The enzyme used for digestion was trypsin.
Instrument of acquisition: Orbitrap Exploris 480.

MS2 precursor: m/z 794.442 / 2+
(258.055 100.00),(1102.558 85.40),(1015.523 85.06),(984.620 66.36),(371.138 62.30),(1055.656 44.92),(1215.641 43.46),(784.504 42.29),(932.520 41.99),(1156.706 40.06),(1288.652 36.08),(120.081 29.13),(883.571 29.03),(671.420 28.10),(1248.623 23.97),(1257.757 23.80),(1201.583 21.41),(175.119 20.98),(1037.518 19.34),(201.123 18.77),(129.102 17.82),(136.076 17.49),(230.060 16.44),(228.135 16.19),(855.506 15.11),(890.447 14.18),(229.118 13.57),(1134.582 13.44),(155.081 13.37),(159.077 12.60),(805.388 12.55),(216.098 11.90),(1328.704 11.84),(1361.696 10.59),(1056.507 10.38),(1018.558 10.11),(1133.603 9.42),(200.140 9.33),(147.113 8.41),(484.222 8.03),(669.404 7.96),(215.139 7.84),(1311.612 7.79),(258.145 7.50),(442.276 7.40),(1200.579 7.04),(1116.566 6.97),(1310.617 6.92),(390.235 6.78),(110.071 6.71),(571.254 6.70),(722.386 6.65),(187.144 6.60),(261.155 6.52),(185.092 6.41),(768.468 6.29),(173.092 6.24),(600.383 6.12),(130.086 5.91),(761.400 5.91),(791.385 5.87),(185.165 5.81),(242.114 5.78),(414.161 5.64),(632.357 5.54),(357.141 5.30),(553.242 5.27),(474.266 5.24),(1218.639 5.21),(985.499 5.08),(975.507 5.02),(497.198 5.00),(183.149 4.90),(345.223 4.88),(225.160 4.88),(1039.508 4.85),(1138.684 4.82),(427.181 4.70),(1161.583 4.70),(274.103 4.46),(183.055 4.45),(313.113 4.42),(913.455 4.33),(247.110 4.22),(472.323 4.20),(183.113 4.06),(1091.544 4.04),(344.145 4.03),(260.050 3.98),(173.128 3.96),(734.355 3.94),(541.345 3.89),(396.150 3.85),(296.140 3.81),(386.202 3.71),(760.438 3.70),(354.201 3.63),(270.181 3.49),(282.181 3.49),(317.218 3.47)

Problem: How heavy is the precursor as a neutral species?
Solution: Neutral mass = 2 × (m/z − 1.00728) = 1586.869 Da.

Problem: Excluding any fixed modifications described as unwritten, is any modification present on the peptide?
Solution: Modifications to report: none.

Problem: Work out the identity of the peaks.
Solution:
175.119 y1 +R
472.323 y4 +AII
600.383 y5 +Q
671.420 y6 +A
784.504 y7 +L
883.571 y8 +V
984.620 y9 +T
1055.656 y10 +A
1156.706 y11 +T
1257.757 y12 +T
1138.684 y11-H2O
313.113 b4-H2O
414.161 b5-H2O
274.103 int(DGT)

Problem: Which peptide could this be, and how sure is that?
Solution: GDGTTTATVLAQAIIR (confidence 99%)

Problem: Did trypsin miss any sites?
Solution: It has none.